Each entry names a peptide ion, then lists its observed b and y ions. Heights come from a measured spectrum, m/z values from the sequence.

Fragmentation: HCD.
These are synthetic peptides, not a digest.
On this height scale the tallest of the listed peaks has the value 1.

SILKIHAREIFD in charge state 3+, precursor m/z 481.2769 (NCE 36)
134.04 / 0.44 = y1
201.12 / 0.58 = b2
281.11 / 0.17 = y2
444.22 / 0.36 = y7^2
460.30 / 0.07 = b8^2
500.76 / 0.10 = y8^2
524.82 / 0.26 = b9^2
564.81 / 0.17 = y9^2
581.36 / 0.10 = b10^2
621.35 / 0.23 = y10^2
679.34 / 0.16 = y5
750.38 / 0.66 = y6
887.44 / 1.00 = y7
1000.52 / 0.77 = y8
1048.63 / 0.07 = b9
1128.62 / 0.07 = y9

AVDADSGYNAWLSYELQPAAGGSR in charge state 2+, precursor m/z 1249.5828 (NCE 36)
171.11 / 0.05 = b2
175.12 / 0.18 = y1
286.14 / 0.17 = b3
376.19 / 0.15 = y4
447.23 / 0.09 = y5
615.32 / 1.00 = y7
743.38 / 0.16 = y8
856.46 / 0.21 = y9
964.40 / 0.06 = b10
985.51 / 0.09 = y10
1148.57 / 0.15 = y11
1235.60 / 0.71 = y12
1348.69 / 0.46 = y13
1534.76 / 0.20 = y14
1605.80 / 0.09 = y15
1719.84 / 0.09 = y16

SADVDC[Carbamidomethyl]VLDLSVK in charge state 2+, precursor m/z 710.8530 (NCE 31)
147.11 / 0.19 = y1
159.08 / 0.32 = b2
246.18 / 0.05 = y2
274.10 / 1.00 = b3
333.21 / 0.21 = y3
373.17 / 0.09 = b4
446.30 / 0.16 = y4
467.26 / 0.03 = y8^2
488.20 / 0.08 = b5
524.77 / 0.03 = y9^2
561.32 / 0.21 = y5
574.30 / 0.02 = y10^2
648.23 / 0.02 = b6
674.41 / 0.33 = y6
747.30 / 0.04 = b7
773.48 / 0.21 = y7
933.51 / 0.28 = y8
1048.53 / 0.77 = y9
1147.60 / 0.14 = y10
1262.63 / 0.16 = y11

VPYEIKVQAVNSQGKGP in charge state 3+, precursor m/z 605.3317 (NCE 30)
116.07 / 0.24 = y1
173.09 / 0.56 = y2
197.13 / 0.30 = b2
287.15 / 0.02 = y6^2
301.19 / 0.10 = y3
344.17 / 0.04 = y7^2
358.21 / 0.20 = y4
360.19 / 0.05 = b3
365.71 / 0.02 = b6^2
393.71 / 0.03 = y8^2
486.27 / 0.07 = y5
489.23 / 0.09 = b4
514.79 / 0.24 = b9^2
564.33 / 0.07 = b10^2
573.30 / 0.29 = y6
602.32 / 0.10 = b5
606.84 / 0.12 = y12^2
621.35 / 0.04 = b11^2
663.38 / 0.24 = y13^2
664.86 / 0.03 = b12^2
687.34 / 0.55 = y7
727.90 / 0.45 = y14^2
728.89 / 0.09 = b13^2
730.41 / 0.10 = b6
757.40 / 0.04 = b14^2
786.41 / 0.15 = y8
809.43 / 1.00 = y15^2
821.45 / 0.06 = b15^2
829.48 / 0.03 = b7
849.96 / 0.11 = b16^2
857.45 / 0.16 = y9
857.96 / 0.45 = y16^2
957.54 / 0.04 = b8
985.51 / 0.09 = y10
1028.58 / 0.11 = b9
1084.57 / 0.08 = y11
1127.65 / 0.05 = b10
1212.67 / 0.04 = y12

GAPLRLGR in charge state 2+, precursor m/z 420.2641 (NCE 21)
129.07 / 0.13 = b2
175.12 / 0.21 = y1
226.12 / 0.03 = b3
232.14 / 0.04 = y2
345.22 / 0.09 = y3
356.23 / 1.00 = y6^2
495.30 / 0.05 = b5
501.33 / 0.02 = y4
608.39 / 0.02 = b6
665.41 / 0.12 = b7
711.46 / 0.04 = y6

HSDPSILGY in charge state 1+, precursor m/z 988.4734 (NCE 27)
182.08 / 0.01 = y1
225.10 / 0.13 = b2
340.13 / 0.56 = b3
352.19 / 0.03 = y3
437.18 / 0.04 = b4
465.27 / 0.04 = y4
524.21 / 0.19 = b5
552.30 / 0.01 = y5
637.29 / 0.72 = b6
649.36 / 0.81 = y6
750.38 / 1.00 = b7
764.38 / 0.12 = y7
807.40 / 0.29 = b8
851.41 / 0.04 = y8

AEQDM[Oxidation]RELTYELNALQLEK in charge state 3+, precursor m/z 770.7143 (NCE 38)
147.11 / 1.00 = y1
201.09 / 0.67 = b2
276.16 / 0.48 = y2
329.15 / 0.11 = b3
389.24 / 0.66 = y3
438.68 / 0.12 = b7^2
495.22 / 0.10 = b8^2
517.30 / 0.37 = y4
630.38 / 0.52 = y5
701.42 / 0.46 = y6
782.42 / 0.11 = y13^2
815.46 / 0.75 = y7
876.35 / 0.37 = b7
897.42 / 0.11 = b15^2
928.55 / 0.36 = y8
961.45 / 0.15 = b16^2
989.44 / 0.37 = b8
1057.59 / 0.14 = y9
1090.48 / 0.49 = b9

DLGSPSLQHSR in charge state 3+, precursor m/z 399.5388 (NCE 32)
175.12 / 1.00 = y1
229.12 / 0.25 = b2
262.15 / 0.25 = y2
286.14 / 0.05 = b3
320.68 / 0.05 = y5^2
364.20 / 0.22 = y6^2
373.17 / 0.05 = b4
399.21 / 0.64 = y3
412.72 / 1.00 = y7^2
484.75 / 0.05 = y9^2
527.27 / 0.33 = y4
640.35 / 0.31 = y5
727.38 / 0.57 = y6
824.44 / 0.24 = y7

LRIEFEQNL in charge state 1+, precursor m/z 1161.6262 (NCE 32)
270.19 / 0.05 = b2
383.28 / 0.04 = b3
512.32 / 0.13 = b4
788.43 / 0.24 = b6
916.49 / 0.06 = b7
1030.53 / 0.06 = b8
1048.54 / 1.00 = y8

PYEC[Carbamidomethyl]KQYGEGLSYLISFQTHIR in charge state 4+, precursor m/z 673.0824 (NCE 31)
175.12 / 0.20 = y1
213.13 / 0.03 = y3^2
261.12 / 0.17 = b2
263.66 / 0.05 = y4^2
288.20 / 0.10 = y2
327.69 / 0.03 = y5^2
390.17 / 0.12 = b3
401.22 / 0.09 = y6^2
425.26 / 0.12 = y3
444.74 / 0.23 = y7^2
501.28 / 0.16 = y8^2
526.31 / 0.38 = y4
550.20 / 0.03 = b4
557.82 / 0.04 = y9^2
578.24 / 0.07 = b9^2
606.75 / 0.07 = b10^2
639.35 / 0.08 = y10^2
654.37 / 0.41 = y5
663.30 / 0.13 = b11^2
671.35 / 0.08 = y17^3
678.29 / 0.08 = b5
682.87 / 0.15 = y11^2
706.81 / 0.22 = b12^2
767.92 / 0.07 = y13^2
788.34 / 0.20 = b13^2
801.44 / 0.38 = y6
810.40 / 0.08 = y20^3
844.88 / 0.09 = b14^2
888.47 / 1.00 = y7
1001.55 / 0.34 = y8

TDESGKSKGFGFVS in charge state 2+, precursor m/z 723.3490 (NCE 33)
106.05 / 0.03 = y1
205.12 / 0.28 = y2
217.08 / 1.00 = b2
346.12 / 0.28 = b3
433.16 / 0.08 = b4
490.18 / 0.02 = b5
547.76 / 0.03 = b11^2
550.79 / 0.05 = y11^2
556.28 / 0.03 = y5
615.31 / 0.10 = y12^2
618.27 / 0.03 = b6
621.29 / 0.11 = b12^2
670.83 / 0.08 = b13^2
672.83 / 0.05 = y13^2
705.30 / 0.07 = b7
741.39 / 0.06 = y7
828.43 / 0.12 = y8
833.40 / 0.04 = b8
890.42 / 0.04 = b9
956.52 / 0.04 = y9
1013.54 / 0.14 = y10
1037.49 / 0.05 = b10
1094.51 / 0.05 = b11
1100.57 / 0.13 = y11
1229.62 / 0.05 = y12
1241.58 / 0.12 = b12